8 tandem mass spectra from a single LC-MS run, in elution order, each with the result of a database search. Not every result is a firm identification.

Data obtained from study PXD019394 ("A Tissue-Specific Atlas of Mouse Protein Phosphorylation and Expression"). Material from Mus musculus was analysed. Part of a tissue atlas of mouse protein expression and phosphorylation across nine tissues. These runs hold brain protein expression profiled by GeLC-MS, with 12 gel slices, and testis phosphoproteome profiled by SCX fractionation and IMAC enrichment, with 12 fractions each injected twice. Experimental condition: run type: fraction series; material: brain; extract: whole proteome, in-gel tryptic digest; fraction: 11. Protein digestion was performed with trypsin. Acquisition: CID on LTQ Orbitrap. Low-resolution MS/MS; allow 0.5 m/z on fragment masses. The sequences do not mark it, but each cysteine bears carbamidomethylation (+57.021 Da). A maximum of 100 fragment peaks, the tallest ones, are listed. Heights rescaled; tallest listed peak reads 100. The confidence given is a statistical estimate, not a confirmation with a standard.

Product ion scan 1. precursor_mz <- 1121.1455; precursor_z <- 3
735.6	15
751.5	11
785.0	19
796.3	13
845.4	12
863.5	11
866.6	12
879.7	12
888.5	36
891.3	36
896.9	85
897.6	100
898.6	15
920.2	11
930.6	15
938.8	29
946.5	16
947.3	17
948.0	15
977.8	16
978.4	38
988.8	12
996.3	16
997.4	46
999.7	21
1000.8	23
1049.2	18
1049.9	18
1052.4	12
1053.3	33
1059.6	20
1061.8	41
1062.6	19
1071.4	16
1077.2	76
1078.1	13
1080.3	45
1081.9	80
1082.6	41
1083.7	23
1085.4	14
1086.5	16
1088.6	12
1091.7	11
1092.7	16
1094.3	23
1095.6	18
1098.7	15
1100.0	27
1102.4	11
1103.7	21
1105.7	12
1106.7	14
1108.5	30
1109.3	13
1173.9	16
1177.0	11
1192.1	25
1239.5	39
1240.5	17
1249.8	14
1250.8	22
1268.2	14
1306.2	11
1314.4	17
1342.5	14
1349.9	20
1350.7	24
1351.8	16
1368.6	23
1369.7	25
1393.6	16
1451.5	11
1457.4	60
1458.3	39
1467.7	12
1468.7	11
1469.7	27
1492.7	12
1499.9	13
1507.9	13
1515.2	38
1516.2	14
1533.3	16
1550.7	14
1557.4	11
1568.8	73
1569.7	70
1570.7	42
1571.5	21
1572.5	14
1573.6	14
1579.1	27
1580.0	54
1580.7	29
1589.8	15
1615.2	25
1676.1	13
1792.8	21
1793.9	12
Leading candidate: no reliable match

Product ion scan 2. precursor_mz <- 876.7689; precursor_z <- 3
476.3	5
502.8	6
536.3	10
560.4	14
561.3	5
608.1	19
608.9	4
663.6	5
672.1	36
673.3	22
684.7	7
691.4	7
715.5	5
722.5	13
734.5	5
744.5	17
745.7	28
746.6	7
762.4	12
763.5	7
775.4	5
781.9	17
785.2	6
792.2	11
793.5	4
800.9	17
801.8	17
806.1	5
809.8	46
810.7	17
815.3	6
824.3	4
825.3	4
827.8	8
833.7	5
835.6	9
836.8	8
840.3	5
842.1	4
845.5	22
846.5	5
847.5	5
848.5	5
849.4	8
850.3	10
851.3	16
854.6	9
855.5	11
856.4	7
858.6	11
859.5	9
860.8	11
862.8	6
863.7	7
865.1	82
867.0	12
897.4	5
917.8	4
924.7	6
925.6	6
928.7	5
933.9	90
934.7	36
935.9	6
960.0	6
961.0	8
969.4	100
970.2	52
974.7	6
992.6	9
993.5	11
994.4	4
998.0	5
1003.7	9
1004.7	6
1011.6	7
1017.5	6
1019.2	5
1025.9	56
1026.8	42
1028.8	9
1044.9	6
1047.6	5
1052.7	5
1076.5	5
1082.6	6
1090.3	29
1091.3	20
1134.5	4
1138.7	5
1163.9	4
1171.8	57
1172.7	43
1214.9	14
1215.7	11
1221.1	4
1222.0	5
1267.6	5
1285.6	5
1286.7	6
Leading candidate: EGVYELATFQM[Oxidation]KPGGPALWGNAFK selected as M+1
How sure: 0.30
Alternatives: EGVYELATFQ[Deamidated]M[Oxidation]KPGGPALWGNAFK (prob. 0.25); EGVYELATFQM[Oxidation]KPGGPALWGN[Deamidated]AFK (prob. 0.05)
Annotation (first sequence):
| m/z | ion |
|---|---|
| 536.3 | y5 |
| 608.1 | y12^2+ |
| 672.1 | y13^2+ |
| 691.4 | b6 |
| 722.5 | y6 |
| 745.7 | y14^2+ |
| 762.4 | b7 |
| 763.5 | b7 M+1 |
| 809.8 | y15^2+ |
| 835.6 | y7 |
| 845.5 | b8-H2O |
| 846.5 | b8-H2O M+1 |
| 933.9 | y17^2+ |
| 969.4 | y18^2+ |
| 1003.7 | y9 |
| 1004.7 | y9 M+1 |
| 1025.9 | y19^2+ |
| 1090.3 | y20^2+ |
| 1171.8 | y21^2+ |
| 1285.6 | b11 |

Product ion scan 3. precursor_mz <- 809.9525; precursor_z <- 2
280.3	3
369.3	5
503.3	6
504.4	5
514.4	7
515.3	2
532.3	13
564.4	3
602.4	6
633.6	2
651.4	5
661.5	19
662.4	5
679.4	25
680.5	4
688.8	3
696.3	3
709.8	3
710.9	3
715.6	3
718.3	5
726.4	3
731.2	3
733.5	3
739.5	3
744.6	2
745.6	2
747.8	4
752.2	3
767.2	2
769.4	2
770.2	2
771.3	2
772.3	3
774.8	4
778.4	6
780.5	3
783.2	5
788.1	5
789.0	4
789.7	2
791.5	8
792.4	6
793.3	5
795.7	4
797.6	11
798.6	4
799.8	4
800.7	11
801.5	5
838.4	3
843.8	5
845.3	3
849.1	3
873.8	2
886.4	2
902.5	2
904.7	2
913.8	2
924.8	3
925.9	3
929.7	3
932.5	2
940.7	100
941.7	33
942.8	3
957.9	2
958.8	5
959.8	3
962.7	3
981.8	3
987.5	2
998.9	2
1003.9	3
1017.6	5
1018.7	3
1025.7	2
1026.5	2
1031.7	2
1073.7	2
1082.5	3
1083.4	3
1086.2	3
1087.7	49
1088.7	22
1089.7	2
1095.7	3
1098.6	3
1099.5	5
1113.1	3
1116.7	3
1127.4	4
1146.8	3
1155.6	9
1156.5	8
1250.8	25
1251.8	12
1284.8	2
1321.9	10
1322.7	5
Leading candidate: PSIAYFPQIVSVAAR
How sure: 0.99
Alternatives: none in contention
Annotation:
| m/z | ion |
|---|---|
| 280.3 | b3-H2O |
| 369.3 | b4 |
| 503.3 | y5 |
| 514.4 | b5-H2O |
| 515.3 | b5-H2O M+1 |
| 532.3 | b5 |
| 602.4 | y6 |
| 661.5 | b6-H2O or y12^2+ |
| 679.4 | b6 |
| 680.5 | b6 M+1 |
| 715.6 | y7 |
| 800.7 | precursor-H2O^2+ |
| 904.7 | b8 |
| 940.7 | y9 |
| 941.7 | y9 M+1 |
| 1017.6 | b9 |
| 1018.7 | b9 M+1 |
| 1087.7 | y10 |
| 1088.7 | y10 M+1 |
| 1098.6 | b10-H2O |
| 1116.7 | b10 |
| 1250.8 | y11 |
| 1251.8 | y11 M+1 |
| 1284.8 | b12-H2O |
| 1321.9 | y12 |

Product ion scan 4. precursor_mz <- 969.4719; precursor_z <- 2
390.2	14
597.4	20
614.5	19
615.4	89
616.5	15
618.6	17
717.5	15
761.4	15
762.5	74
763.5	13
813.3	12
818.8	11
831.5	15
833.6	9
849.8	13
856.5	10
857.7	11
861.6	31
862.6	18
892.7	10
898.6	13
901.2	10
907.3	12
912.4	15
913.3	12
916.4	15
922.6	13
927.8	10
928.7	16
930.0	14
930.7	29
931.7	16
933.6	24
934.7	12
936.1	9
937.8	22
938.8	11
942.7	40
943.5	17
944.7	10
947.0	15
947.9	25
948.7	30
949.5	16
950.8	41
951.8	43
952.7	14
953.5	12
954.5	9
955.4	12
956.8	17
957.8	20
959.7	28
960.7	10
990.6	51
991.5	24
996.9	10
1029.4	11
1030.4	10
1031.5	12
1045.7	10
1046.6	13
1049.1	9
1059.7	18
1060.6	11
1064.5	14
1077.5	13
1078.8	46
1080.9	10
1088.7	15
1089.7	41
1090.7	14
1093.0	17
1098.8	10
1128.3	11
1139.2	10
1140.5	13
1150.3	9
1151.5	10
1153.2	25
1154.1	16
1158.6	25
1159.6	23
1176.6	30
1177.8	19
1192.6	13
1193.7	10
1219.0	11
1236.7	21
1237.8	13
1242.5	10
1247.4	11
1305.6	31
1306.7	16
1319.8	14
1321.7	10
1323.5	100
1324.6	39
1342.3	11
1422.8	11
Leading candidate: TIDWVSFVEVM[Oxidation]PQN[Deamidated]QK
How sure: 0.55
Alternatives: TIDWVSFVEVM[Oxidation]PQ[Deamidated]NQK (prob. 0.15); TIDWVSFVEVM[Oxidation]PQNQ[Deamidated]K (prob. 0.10)
Annotation (first sequence):
| m/z | ion |
|---|---|
| 390.2 | y3 |
| 597.4 | b5-H2O or y5-H2O |
| 615.4 | y5 or b5 |
| 762.5 | y6 |
| 763.5 | y6 M+1 |
| 831.5 | b7-H2O |
| 861.6 | y7 |
| 862.6 | y7 M+1 |
| 990.6 | y8 |
| 991.5 | y8 M+1 |
| 1059.7 | b9-H2O |
| 1060.6 | b9-H2O M+1 |
| 1089.7 | y9 |
| 1090.7 | y9 M+1 |
| 1176.6 | b10 |
| 1177.8 | b10 M+1 |
| 1236.7 | y10 |
| 1237.8 | y10 M+1 |
| 1422.8 | y12 |

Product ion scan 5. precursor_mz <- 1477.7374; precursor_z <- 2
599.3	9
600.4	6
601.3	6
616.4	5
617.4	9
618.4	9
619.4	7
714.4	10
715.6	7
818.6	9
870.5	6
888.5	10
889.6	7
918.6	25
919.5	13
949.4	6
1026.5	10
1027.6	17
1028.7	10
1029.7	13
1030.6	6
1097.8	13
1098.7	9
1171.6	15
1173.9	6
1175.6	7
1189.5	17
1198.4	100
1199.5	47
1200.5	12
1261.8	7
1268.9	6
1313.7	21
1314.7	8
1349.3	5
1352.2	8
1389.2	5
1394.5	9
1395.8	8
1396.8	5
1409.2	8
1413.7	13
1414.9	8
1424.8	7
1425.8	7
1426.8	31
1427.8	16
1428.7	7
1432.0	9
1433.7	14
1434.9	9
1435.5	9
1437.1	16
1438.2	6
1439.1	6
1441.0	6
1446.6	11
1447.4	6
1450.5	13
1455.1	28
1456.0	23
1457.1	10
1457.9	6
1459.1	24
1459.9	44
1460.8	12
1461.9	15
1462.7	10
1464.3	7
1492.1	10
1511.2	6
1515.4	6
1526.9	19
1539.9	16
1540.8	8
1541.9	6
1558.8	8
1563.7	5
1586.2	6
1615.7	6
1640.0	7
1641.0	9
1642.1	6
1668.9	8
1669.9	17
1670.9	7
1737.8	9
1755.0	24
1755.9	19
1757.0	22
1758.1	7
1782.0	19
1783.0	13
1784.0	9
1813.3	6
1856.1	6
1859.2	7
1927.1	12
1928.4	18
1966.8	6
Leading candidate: KEIEVDSSPSVLEILDTAGTEQFASMR selected as M+2
How sure: 0.90
Alternatives: none in contention
Annotation:
| m/z | ion |
|---|---|
| 599.3 | b5 |
| 714.4 | b6 |
| 870.5 | b8-H2O |
| 888.5 | b8 |
| 889.6 | b8 M+1 |
| 1026.5 | y9 |
| 1171.6 | b11 |
| 1198.4 | y11 |
| 1199.5 | y11 M+1 |
| 1313.7 | y12 |
| 1314.7 | y12 M+1 |
| 1395.8 | b13-H2O |
| 1413.7 | b13 |
| 1414.9 | b13 M+1 |
| 1426.8 | y13 |
| 1427.8 | y13 M+1 |
| 1526.9 | b14 |
| 1539.9 | y14 |
| 1540.8 | y14 M+1 |
| 1640.0 | b15 |
| 1641.0 | b15 M+1 |
| 1668.9 | y15 |
| 1755.0 | b16 |
| 1755.9 | b16 M+1 |
| 1782.0 | y16 |
| 1783.0 | y16 M+1 |
| 1856.1 | b17 |
| 1927.1 | b18 |

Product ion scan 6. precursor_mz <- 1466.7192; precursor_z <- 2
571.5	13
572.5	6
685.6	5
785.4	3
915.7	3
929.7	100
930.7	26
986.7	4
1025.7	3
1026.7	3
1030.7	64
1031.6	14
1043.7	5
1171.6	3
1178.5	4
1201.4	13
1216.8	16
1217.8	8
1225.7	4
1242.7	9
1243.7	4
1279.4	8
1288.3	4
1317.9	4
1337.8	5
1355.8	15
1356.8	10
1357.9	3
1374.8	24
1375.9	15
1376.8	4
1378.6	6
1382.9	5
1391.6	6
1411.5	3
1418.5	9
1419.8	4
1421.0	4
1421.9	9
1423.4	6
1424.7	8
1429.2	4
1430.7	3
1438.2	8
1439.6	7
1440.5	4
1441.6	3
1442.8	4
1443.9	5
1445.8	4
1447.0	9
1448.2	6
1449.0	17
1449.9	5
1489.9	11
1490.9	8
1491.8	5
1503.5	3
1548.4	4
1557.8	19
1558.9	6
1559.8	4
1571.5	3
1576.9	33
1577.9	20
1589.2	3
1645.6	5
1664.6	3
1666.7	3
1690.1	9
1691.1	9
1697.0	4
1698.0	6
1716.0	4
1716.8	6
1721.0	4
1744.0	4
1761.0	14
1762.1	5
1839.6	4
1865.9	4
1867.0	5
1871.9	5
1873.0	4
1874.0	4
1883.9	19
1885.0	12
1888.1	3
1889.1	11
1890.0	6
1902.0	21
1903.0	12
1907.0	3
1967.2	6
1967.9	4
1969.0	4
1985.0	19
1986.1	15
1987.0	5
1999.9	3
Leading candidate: SGVISDNELQQALSN[Deamidated]GTWTPFNPVTVR selected as M+1
How sure: 0.90
Alternatives: none in contention
Annotation:
| m/z | ion |
|---|---|
| 571.5 | y5 |
| 572.5 | y5 M+1 |
| 685.6 | y6 |
| 785.4 | b8-NH3 |
| 915.7 | b9 |
| 929.7 | y8 |
| 930.7 | y8 M+1 |
| 1025.7 | b10-H2O |
| 1030.7 | y9 |
| 1031.6 | y9 M+1 |
| 1043.7 | b10 |
| 1171.6 | b11 |
| 1216.8 | y10 |
| 1217.8 | y10 M+1 |
| 1225.7 | b12-NH3 |
| 1242.7 | b12 |
| 1243.7 | b12 M+1 |
| 1288.3 | y23^2+ |
| 1317.9 | y11 |
| 1337.8 | b13-H2O |
| 1355.8 | b13 |
| 1374.8 | y12 |
| 1375.9 | y12 M+1 |
| 1442.8 | b14 |
| 1489.9 | y13 |
| 1490.9 | y13 M+1 |
| 1557.8 | b15 |
| 1576.9 | y14 |
| 1577.9 | y14 M+1 |
| 1690.1 | y15 |
| 1691.1 | y15 M+1 |
| 1698.0 | b17-H2O |
| 1716.0 | b17 |
| 1744.0 | y16-NH3 |
| 1761.0 | y16 |
| 1762.1 | y16 M+1 |
| 1883.9 | b18-H2O |
| 1889.1 | y17 |
| 1890.0 | y17 M+1 |
| 1902.0 | b18 |
| 1903.0 | b18 M+1 |
| 1985.0 | b19-H2O |
| 1986.1 | b19-H2O M+1 |

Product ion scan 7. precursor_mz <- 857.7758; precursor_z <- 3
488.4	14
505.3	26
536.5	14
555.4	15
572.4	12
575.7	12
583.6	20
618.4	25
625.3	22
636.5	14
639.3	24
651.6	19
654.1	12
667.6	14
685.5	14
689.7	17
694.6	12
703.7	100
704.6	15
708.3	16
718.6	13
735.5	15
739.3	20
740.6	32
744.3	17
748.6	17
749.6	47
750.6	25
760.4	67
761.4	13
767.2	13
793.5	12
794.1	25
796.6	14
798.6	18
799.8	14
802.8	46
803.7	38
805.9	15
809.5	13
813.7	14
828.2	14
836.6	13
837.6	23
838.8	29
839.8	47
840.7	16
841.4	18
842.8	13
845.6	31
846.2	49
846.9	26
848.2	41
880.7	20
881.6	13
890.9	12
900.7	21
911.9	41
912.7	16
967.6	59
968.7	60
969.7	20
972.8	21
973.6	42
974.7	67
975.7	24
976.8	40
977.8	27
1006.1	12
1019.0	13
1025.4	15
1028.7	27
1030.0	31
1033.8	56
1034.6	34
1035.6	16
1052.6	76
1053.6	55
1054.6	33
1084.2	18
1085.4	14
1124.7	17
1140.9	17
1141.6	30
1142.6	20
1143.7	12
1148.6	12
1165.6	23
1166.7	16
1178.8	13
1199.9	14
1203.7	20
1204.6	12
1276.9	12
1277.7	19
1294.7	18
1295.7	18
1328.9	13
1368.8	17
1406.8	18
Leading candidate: DGHLLFGQ[Deamidated]VPLVEIDGMMLTQTR
How sure: 0.45
Alternatives: DGHLLFGQVPLVEIDGMMLTQTR selected as M+1 (prob. 0.40)
Annotation (first sequence):
| m/z | ion |
|---|---|
| 505.3 | y4 |
| 536.5 | b5 |
| 618.4 | y5 |
| 740.6 | b7 |
| 749.6 | y6 |
| 750.6 | y6 M+1 |
| 760.4 | b14^2+ |
| 802.8 | y14^2+ |
| 846.9 | b16^2+ |
| 880.7 | y7 |
| 881.6 | y7 M+1 |
| 911.9 | b17^2+ |
| 968.7 | b9 |
| 969.7 | b9 M+1 |
| 1019.0 | y18^2+ |
| 1052.6 | y9 |
| 1053.6 | y9 M+1 |
| 1165.6 | y10 |
| 1166.7 | y10 M+1 |
| 1178.8 | b11 |
| 1277.7 | b12 or y11-NH3 |
| 1294.7 | y11 |
| 1295.7 | y11 M+1 |
| 1406.8 | b13 |

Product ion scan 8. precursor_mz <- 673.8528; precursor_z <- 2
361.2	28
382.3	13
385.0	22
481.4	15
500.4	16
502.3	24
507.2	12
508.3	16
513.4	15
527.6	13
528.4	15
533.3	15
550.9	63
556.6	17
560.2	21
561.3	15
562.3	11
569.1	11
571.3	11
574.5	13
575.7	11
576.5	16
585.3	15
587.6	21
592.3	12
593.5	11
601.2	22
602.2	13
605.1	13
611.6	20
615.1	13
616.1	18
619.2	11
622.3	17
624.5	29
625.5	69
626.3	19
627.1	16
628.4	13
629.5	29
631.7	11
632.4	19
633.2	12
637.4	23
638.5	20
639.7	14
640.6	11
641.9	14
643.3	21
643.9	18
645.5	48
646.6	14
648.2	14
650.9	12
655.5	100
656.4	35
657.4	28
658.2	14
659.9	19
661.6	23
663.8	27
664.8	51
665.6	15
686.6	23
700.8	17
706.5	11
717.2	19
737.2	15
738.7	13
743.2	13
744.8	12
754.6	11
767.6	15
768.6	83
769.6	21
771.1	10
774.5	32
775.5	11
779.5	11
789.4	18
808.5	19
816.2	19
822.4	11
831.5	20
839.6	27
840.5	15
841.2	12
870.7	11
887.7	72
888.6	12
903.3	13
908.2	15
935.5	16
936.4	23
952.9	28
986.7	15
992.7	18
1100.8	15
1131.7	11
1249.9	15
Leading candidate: VFNVIEHFWR
How sure: 0.99
Alternatives: none in contention
Annotation:
| m/z | ion |
|---|---|
| 361.2 | y2 or b3 |
| 508.3 | y3 |
| 550.9 | y8^2+ |
| 645.5 | y4 |
| 646.6 | y4 M+1 |
| 664.8 | precursor-H2O^2+ |
| 774.5 | y5 |
| 775.5 | y5 M+1 |
| 839.6 | b7 |
| 840.5 | b7 M+1 |
| 887.7 | y6 |
| 888.6 | y6 M+1 |
| 986.7 | y7 or b8 |
| 1100.8 | y8 |